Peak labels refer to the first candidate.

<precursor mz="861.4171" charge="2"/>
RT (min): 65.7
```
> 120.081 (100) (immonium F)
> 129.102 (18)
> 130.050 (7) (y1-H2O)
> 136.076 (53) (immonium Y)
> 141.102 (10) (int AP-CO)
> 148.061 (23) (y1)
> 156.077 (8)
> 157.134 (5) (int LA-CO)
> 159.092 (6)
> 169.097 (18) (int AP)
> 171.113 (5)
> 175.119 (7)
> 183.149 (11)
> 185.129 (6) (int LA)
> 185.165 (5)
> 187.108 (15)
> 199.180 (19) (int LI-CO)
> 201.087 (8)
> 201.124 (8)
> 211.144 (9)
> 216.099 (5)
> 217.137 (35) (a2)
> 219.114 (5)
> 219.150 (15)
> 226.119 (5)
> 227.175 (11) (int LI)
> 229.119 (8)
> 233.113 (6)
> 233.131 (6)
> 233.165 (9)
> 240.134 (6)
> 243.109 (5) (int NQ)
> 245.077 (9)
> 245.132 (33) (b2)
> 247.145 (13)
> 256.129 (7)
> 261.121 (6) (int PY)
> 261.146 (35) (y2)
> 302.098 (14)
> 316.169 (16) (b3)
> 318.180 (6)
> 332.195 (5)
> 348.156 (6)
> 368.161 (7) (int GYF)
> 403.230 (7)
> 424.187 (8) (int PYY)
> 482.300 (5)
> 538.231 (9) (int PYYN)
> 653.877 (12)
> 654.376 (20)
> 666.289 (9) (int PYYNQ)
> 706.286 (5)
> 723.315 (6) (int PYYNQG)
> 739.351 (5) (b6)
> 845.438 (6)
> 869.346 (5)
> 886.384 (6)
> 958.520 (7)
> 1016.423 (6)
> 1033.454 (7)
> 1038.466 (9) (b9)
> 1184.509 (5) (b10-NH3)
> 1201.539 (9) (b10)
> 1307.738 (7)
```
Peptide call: MLAPYYNQGYFLIE (confident)
Formula: C83H116N16O22S
Matched intensity: 59%
Neutral mass: 1720.820 Da
Specificity: one end was not made by the enzyme

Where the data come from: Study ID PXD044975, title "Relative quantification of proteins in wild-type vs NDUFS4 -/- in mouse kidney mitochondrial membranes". Sample origin: Mus musculus. The study examines how loss of complex I subunit NDUFS4, in a mouse model of Leigh syndrome, affects complex I structure, assembly and function. This dataset gives label-free relative quantification of proteins in kidney mitochondrial membranes from wild-type and ndufs4 knockout littermates, with repeated injections of one sample per genotype. The sample: material: kidney mitochondrial membranes; genotype: wild type; health: healthy; time: age 4-5 weeks. The protease here was trypsin. MS/MS on Q Exactive HF, fragmentation by HCD.